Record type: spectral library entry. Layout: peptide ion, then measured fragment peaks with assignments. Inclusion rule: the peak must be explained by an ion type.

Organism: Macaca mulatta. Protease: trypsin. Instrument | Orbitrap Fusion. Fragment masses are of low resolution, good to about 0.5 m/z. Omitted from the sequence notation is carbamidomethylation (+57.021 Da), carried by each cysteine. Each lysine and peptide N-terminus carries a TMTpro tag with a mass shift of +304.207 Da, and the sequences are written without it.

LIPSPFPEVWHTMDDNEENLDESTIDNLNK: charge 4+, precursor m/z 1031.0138
451.3 23 y(1)+
531.4 10 b(2)+
565.3 100 y(2)+
566.3 19 y(2)+ isotope
678.4 19 y(3)+
792.4 18 y(4)+
890.5 50 y(5)-NH3+
891.4 28 y(5)-NH3+ isotope
907.5 63 y(5)+
908.4 21 y(5)+ isotope
920.4 13 b(13)++
941.5 22 b(6)-H2O+
1020.5 12 y(6)+
1104.6 12 y(7)-NH3+
1157.1 17 b(17)++
1222.0 25 b(18)++
1335.6 36 b(20)++
1392.6 12 b(21)++
1457.1 24 b(22)++
ID confidence: 0.99

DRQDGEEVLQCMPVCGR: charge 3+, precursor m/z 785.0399
410.2 56 b(4)++
420.2 21 b(1)+
567.8 59 b(7)++
588.3 100 y(5)+
589.3 25 y(5)+ isotope
617.3 81 b(8)++
673.8 69 b(9)++
719.4 74 y(6)+
737.9 56 b(10)++
817.9 29 b(11)++
879.4 55 y(7)+
883.5 38 b(12)++
990.4 17 y(8)-NH3+
1007.4 42 y(8)+
1008.4 29 y(8)+ isotope
1120.6 32 y(9)+
1121.5 20 y(9)+ isotope
1219.6 20 y(10)+
1346.7 18 b(9)+
1534.7 44 y(13)+
1535.7 36 y(13)+ isotope
ID confidence: 0.99